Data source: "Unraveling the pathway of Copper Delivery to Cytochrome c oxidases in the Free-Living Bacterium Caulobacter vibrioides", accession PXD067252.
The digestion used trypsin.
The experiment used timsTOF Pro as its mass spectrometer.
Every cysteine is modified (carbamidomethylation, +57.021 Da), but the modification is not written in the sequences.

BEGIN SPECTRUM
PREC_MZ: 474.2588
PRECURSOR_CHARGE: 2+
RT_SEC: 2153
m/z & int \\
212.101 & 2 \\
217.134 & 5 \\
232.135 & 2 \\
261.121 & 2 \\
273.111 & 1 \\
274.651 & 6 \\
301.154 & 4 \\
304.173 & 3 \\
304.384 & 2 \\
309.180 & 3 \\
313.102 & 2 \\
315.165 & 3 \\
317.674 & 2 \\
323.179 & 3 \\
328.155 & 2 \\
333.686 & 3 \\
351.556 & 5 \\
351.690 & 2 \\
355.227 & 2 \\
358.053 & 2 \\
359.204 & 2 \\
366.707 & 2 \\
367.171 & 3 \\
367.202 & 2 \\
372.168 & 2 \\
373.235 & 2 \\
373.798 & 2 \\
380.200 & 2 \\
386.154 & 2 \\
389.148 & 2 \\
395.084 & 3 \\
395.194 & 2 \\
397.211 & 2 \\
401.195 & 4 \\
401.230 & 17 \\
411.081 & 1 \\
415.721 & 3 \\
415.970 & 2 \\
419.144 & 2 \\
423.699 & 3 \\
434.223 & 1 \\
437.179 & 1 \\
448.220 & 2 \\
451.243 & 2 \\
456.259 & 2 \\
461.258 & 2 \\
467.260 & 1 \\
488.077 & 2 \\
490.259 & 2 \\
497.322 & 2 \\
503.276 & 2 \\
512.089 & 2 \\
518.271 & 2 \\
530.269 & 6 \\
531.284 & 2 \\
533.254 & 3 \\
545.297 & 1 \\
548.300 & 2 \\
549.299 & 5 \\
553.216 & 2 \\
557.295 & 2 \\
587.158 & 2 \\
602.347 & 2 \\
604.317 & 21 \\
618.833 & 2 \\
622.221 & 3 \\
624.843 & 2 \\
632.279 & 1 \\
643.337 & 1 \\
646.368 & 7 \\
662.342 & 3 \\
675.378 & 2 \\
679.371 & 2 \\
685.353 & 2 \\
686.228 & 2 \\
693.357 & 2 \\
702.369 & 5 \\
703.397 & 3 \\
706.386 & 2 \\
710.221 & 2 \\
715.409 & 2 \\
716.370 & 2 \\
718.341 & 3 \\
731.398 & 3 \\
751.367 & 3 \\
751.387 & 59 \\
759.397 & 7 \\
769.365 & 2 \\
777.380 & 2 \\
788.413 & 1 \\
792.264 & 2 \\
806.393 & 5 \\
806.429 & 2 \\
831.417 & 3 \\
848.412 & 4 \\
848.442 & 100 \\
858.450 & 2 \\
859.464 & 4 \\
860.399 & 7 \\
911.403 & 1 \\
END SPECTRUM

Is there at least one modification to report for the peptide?
Nope.

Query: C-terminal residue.
Alanine, i.e. A.

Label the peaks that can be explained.
848.442 y8 | 751.387 y7 | 604.317 y6 | 401.230 b7²⁺ | 702.369 internal-PFRFPG | 301.154 y4 | 831.417 y8-NH3 | 548.300 internal-PFRF | 858.450 b8 | 451.243 internal-FRF | 448.220 y5

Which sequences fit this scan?
- VPFRFPGGA (prob. 0.99)

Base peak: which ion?
That's y8 at m/z 848.442, in other words the last 8 residues (PFRFPGGA), charge 1+.